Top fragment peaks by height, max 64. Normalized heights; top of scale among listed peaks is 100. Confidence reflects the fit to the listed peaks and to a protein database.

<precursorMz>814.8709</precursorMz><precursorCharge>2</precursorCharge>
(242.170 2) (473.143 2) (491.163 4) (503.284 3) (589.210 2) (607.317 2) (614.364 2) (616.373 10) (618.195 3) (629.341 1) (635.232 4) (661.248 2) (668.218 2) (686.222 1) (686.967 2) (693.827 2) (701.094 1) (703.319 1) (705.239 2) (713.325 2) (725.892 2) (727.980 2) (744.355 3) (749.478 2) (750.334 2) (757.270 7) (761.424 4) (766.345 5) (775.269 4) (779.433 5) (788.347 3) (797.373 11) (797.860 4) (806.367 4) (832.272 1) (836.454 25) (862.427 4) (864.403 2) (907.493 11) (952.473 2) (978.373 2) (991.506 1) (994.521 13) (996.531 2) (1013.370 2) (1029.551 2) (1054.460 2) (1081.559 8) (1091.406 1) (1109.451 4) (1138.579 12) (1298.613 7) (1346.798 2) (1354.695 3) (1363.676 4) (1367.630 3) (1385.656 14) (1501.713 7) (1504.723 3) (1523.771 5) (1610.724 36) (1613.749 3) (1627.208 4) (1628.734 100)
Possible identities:
1. ENSC(cam)GSSAGYLENLK (confidence 99%)
Modified residues: carbamidomethylation on C4
Precursor error: +7.6 ppm
Explained intensity: 58%
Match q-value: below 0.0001
Neutral mass: 1627.727 Da
Ion assignments: 473.143 b4-H2O, 491.163 b4, 503.284 y4, 616.373 y5, 761.424 y6-H2O, 775.269 b8-H2O, 779.433 y6, 836.454 y7, 907.493 y8, 994.521 y9, 1013.370 b10, 1081.559 y10, 1138.579 y11, 1298.613 y12, 1367.630 y13-H2O, 1385.656 y13, 1628.734 precursor

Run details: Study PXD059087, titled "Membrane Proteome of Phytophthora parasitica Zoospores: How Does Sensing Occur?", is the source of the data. Species: Phytophthora nicotianae. Experimental condition: material: zoospore flagella membrane fraction; time: zoospore stage; medium: V8 liquid medium, then 2% water agar for 7 days, zoospores released in water; extract: membrane-enriched (Mem-PER), SDS-PAGE gel band in-gel tryptic digest. The digest was prepared with trypsin. Instrument used: timsTOF Pro.